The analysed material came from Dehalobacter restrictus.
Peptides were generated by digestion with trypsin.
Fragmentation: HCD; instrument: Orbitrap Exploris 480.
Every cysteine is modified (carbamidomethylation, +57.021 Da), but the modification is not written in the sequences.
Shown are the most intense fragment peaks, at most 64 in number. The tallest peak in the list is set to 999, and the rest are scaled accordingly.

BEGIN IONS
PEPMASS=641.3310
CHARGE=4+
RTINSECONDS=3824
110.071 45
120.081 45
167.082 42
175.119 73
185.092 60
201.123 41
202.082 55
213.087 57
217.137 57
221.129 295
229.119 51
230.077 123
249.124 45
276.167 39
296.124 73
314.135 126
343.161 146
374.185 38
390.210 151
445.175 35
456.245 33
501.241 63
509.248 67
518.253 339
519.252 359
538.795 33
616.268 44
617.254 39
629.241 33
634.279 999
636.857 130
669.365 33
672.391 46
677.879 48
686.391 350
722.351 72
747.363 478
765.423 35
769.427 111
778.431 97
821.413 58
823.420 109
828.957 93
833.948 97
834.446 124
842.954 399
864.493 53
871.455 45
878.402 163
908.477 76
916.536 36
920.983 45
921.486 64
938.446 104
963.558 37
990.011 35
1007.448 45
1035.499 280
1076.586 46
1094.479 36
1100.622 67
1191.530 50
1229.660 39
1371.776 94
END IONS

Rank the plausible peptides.
1. NDLLEHVVRPVVPSEMLDENTR (confidence 0.99)

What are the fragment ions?
* 110.07 = H immonium
* 167.08 = internal-PS-H2O
* 175.12 = y1
* 185.09 = internal-PS
* 201.12 = internal-DL-CO
* 202.08 = a2
* 229.12 = internal-DL
* 230.08 = b2
* 276.17 = y2
* 296.12 = internal-PSE-H2O
* 314.14 = internal-PSE
* 343.16 = b3
* 374.19 = y6^2
* 390.21 = y3
* 445.18 = internal-PSEM
* 456.25 = b4
* 501.24 = y4-H2O
* 519.25 = y4
* 538.80 = b9^2
* 616.27 = y5-H2O
* 617.25 = y5-NH3
* 634.28 = y5
* 636.86 = b11^2
* 677.88 = b12-NH3^2
* 686.39 = b12^2
* 722.35 = b6
* 747.36 = y6
* 769.43 = b14-H2O^2
* 778.43 = b14^2
* 821.41 = b7
* 833.95 = b15-H2O^2
* 834.45 = b15-NH3^2
* 842.95 = b15^2
* 871.46 = y15^2
* 878.40 = y7
* 908.48 = b16^2
* 920.98 = y16^2
* 921.49 = y16^2+i
* 1007.45 = y8
* 1076.59 = b9
* 1094.48 = y9
* 1191.53 = y10
* 1371.78 = b12

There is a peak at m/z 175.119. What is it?
m/z 175.119 is labelled y1, which refers to the last residue (R), charge 1+.

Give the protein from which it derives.
S-adenosylmethionine synthase (metK, A0A857DKX2), residues 209 to 230.

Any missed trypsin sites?
Missed cleavages: none.